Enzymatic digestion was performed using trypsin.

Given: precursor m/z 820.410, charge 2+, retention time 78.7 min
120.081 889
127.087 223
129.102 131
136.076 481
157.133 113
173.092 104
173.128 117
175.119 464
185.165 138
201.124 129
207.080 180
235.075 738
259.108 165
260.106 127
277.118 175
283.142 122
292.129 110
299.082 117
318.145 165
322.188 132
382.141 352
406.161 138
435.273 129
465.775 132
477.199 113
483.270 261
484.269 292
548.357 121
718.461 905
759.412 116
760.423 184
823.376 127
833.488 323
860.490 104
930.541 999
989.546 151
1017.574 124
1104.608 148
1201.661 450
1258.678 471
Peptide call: M[Oxidation]SFGPSSPN[Deamidated]GILLFR
Probability correct: 0.99
Monoisotopic mass: 1638.8076 Da | Explained intensity: 65% | Backbone bonds with an ion: 12 of 14 | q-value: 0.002 | Protein: Exportin-7/Ran-binding protein 17 TPR repeats domain-containing protein (PTSG_09205, F2UN08) | Location: 733-747
Fragment ions:
120.081 889 immonium F
127.087 223 unassigned
129.102 131 unassigned
136.076 481 unassigned
157.133 113 unassigned
173.092 104 unassigned
173.128 117 unassigned
175.119 464 y1+
185.165 138 unassigned
201.124 129 unassigned
207.080 180 a2+
235.075 738 b2+
259.108 165 unassigned
260.106 127 unassigned
277.118 175 unassigned
283.142 122 unassigned
292.129 110 int. SFG
299.082 117 unassigned
318.145 165 b3-CH4SO+
322.188 132 y2+
382.141 352 b3+
406.161 138 unassigned
435.273 129 y3+
465.775 132 y8++
477.199 113 unassigned
483.270 261 unassigned
484.269 292 unassigned
548.357 121 y4+
718.461 905 y6+
759.412 116 unassigned
760.423 184 unassigned
823.376 127 unassigned
833.488 323 y7+
860.490 104 unassigned
930.541 999 y8+
989.546 151 unassigned
1017.574 124 y9+
1104.608 148 y10+
1201.661 450 y11+
1258.678 471 y12+